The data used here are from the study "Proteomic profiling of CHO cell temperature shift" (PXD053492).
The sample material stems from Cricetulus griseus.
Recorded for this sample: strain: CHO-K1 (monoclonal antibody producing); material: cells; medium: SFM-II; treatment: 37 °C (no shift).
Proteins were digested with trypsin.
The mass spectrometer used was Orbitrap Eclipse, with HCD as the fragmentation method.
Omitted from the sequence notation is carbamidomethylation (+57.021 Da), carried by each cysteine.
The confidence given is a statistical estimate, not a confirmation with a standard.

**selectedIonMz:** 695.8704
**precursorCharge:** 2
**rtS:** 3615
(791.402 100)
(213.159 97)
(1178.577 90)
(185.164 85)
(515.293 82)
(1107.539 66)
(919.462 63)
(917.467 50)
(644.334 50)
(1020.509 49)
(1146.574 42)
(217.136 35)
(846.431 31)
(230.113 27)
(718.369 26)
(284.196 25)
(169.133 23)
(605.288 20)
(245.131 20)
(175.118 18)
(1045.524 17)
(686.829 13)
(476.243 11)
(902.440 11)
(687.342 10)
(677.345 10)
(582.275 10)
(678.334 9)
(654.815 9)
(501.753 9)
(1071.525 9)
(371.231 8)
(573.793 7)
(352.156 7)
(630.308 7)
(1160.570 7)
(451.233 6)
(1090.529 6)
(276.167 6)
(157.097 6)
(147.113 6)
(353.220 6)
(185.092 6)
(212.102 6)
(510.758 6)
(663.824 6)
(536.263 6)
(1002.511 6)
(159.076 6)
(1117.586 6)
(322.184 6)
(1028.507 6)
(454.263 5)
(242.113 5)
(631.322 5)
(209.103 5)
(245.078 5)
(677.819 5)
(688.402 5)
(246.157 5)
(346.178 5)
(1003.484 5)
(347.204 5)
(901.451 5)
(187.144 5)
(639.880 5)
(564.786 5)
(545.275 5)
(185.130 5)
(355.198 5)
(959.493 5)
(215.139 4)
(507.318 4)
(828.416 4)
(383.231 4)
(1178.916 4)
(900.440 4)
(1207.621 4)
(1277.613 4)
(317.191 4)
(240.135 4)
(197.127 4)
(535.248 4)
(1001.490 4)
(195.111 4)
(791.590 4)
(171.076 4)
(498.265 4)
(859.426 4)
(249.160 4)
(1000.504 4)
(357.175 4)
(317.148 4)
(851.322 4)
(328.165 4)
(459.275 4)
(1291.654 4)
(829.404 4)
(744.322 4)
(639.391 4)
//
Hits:
- VLASTQFEPTAAR: 0.99
Mods: none
Precursor mass error: +0.7 ppm
Share of listed intensity explained: 59%
Backbone bonds with an ion: 11 of 12
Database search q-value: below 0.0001
From protein: Aminopeptidase (Erap1, A0A9J7FHF3)
Species: Cricetulus griseus
Measured neutral mass: 1389.726 Da
Marked peaks: y1 at 175.118, y2 at 246.157, y3 at 317.191, y5 at 515.293, y6 at 644.334, y7 at 791.402, y8 at 919.462, y9 at 1020.509, y9(2+) at 510.758, y10 at 1107.539, y11 at 1178.577, y12 at 1291.654, b2 at 213.159, b3 at 284.196, b4 at 371.231, y5-17 at 498.265, y8-18 at 901.451, y8-17 at 902.440, y8-18(2+) at 451.233, y9-17 at 1003.484, y9-18(2+) at 501.753, y11-18 at 1160.570, b4-18 at 353.220, b5-18 at 454.263, b8-17 at 859.426, a2 at 185.164, int. AS at 159.076, int. TQ-18 at 212.102, int. TQ at 230.113, int. STQ at 317.148